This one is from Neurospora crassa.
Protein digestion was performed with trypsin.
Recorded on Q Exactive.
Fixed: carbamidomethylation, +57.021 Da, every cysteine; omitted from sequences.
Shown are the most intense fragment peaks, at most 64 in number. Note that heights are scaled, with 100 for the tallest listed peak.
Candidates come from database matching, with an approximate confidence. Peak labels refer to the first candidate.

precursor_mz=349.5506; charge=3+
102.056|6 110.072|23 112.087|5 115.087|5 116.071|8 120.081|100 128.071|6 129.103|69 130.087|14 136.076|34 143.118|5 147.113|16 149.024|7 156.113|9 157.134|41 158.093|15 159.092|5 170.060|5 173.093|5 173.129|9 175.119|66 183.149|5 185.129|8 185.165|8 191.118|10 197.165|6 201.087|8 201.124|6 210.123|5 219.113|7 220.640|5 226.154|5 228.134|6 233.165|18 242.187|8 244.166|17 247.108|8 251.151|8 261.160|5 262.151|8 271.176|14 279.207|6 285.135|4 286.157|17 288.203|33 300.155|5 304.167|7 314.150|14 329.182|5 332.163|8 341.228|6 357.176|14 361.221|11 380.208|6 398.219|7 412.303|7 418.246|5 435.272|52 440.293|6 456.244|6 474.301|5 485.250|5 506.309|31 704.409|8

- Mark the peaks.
  175.119	y(1) +R
288.203	y(2) +L
435.272	y(3) +F
506.309	y(4) +A
242.187	b(2) +LK
158.093	y(1)-NH3
418.246	y(3)-NH3
300.155	internal AEV
329.182	internal KAE
102.056	immonium E
112.087	immonium R-NH3
120.081	immonium F

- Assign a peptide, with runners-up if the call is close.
  LKAEVAFLR
Confidence in the match: 0.99